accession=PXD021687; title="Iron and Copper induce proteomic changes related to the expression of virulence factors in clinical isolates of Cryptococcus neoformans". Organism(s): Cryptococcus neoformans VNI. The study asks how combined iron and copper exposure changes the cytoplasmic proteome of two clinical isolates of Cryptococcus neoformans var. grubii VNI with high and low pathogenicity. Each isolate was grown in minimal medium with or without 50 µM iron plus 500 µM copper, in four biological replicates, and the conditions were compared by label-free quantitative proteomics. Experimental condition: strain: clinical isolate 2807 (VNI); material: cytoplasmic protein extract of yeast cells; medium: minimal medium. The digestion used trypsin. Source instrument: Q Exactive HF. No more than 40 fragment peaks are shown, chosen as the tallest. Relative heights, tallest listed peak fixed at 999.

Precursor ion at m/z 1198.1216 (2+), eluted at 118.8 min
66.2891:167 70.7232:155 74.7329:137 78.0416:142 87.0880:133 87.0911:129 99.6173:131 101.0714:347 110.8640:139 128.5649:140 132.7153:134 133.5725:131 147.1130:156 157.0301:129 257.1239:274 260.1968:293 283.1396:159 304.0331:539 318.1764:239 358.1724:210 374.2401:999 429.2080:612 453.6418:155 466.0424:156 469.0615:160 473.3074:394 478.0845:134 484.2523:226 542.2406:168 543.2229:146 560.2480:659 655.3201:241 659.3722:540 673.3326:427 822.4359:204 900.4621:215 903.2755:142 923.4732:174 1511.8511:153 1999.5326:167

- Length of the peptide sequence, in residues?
  21 amino acid residues.

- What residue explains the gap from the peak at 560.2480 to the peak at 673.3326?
  The gap equals 113.0846 and corresponds to leucine or isoleucine (L/I), which has a residue mass of 113.0841.

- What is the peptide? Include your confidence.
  {"ATQQMLNLVNPYVTYGEVNLK": "99%"}

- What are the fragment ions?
  147.11,y1
260.20,y2
374.24,y3
473.31,y4
659.37,y6
822.44,y7
923.47,y8
429.21,b4
560.25,b5
673.33,b6
900.46,b8
283.14,b3-H2O
542.24,b5-H2O
543.22,b5-NH3
655.32,b6-H2O
257.12,internal-QQ
358.17,internal-TQQ
101.07,imm. Q

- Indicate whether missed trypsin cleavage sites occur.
  No missed sites.

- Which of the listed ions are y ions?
  y1, y2, y3, y4, y6, y7 and y8.

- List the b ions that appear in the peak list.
  b4, b5, b6 and b8.

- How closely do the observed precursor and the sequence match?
  The calculated m/z is 1198.1199, so the error is +1.4 ppm.